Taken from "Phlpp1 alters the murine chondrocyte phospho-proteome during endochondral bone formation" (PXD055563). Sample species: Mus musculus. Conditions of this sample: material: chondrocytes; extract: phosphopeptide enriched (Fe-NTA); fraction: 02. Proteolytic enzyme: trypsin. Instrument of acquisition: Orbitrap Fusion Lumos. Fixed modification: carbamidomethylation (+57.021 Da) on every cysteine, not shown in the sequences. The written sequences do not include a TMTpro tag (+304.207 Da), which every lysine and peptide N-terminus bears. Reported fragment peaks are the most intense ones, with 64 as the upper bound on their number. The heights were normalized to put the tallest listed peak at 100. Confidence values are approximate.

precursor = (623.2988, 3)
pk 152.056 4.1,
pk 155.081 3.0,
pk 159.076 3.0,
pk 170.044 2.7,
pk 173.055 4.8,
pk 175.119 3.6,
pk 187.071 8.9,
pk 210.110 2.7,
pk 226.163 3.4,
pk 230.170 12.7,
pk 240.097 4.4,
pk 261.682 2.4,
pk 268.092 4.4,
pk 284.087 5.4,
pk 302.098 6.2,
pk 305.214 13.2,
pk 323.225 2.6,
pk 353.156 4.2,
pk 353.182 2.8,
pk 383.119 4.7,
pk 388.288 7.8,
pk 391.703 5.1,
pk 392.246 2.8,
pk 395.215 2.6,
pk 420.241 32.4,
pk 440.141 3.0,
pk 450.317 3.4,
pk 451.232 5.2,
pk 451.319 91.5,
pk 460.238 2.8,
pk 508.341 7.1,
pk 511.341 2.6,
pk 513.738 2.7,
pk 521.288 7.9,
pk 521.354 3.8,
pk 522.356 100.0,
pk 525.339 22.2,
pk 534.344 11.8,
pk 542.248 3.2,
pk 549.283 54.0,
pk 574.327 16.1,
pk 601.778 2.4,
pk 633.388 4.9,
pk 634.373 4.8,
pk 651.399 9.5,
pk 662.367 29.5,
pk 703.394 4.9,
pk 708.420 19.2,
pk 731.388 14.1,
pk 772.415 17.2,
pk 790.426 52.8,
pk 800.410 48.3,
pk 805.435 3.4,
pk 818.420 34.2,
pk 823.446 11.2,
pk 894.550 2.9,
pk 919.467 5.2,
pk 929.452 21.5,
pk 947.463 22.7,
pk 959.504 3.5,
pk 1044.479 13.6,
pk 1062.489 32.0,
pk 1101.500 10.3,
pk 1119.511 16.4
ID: DELS[Phospho]SEDGEAK (likely, 75%); DELSS[Phospho]EDGEAK (long shot, 25%)
These differ only in where the modification sits.
Observed mass: 1866.875 Da
What each peak is for the first candidate:
159.076 int GE-CO
173.055 int DG
187.071 int GE
226.163 y1++
261.682 y2++
284.087 int EDG-H2O
302.098 int EDG
305.214 intact tag
392.246 a1
420.241 b1
451.319 y1
521.288 a2
522.356 y2
549.283 b2
633.388 y3-H2O
634.373 a3
651.399 y3
662.367 b3
708.420 y4
731.388 b4-H3PO4
805.435 y5-H2O
818.420 b5-H3PO4
823.446 y5
947.463 b6-H3PO4
1062.489 b7-H3PO4
1119.511 b8-H3PO4